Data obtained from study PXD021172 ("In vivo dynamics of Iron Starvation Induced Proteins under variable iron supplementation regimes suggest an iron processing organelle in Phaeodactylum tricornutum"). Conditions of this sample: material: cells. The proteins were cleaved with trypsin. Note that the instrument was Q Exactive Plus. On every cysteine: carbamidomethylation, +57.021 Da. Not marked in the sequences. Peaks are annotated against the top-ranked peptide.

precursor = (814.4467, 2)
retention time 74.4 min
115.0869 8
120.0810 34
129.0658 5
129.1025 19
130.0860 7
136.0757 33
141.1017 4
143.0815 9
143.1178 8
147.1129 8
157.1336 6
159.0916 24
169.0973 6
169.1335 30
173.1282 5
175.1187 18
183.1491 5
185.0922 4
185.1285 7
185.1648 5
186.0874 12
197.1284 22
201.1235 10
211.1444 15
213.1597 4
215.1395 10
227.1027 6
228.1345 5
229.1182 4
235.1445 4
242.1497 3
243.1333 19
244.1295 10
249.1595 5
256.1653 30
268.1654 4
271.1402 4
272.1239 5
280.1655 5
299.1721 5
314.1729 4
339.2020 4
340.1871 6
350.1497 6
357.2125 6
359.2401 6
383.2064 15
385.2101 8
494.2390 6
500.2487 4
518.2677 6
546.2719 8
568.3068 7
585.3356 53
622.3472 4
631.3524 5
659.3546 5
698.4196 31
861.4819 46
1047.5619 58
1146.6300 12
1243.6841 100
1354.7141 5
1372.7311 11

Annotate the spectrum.
1243.6841 [y10], 1047.5619 [y8], 585.3356 [y5], 861.4819 [y7], 136.0757 [imm Y], 698.4196 [y6], 256.1653 [b3], 169.1335 [int(PV-CO)], 159.0916 [imm W], 197.1284 [int(PV)], 243.1333 [int(IE)], 175.1187 [y1], 383.2064 [int(PVW)], 211.1444 [int(LP)], 1146.6300 [y9], 1372.7311 [y11], 215.1395 [int(IE-CO)], 143.0815 [b2], 385.2101 [b4], 546.2719 [int(PVWY)], 115.0869 [a2], 185.1285 [int(AI)], 568.3068 [y5-NH3], 357.2125 [a4], 227.1027 [int(EP)], 359.2401 [y3], 157.1336 [int(AI-CO)], 350.1497 [int(WY)], 340.1871 [int(IEP)], 659.3546 [int(PVWYL)], 1354.7141 [y11-H2O], 183.1491 [int(LP-CO)], 622.3472 [y10(2+)], 314.1729 [int(AIE)]

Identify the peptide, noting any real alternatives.
AAIEPVWYLPELAR (confidence 0.99)

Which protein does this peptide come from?
GTP cyclohydrolase II (PTTT1_LOCUS1315, A0A8J9T484), residues 59 to 72.

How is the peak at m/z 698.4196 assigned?
The peak at m/z 698.4196 is y6: the last 6 residues (LPELAR), charge 1+.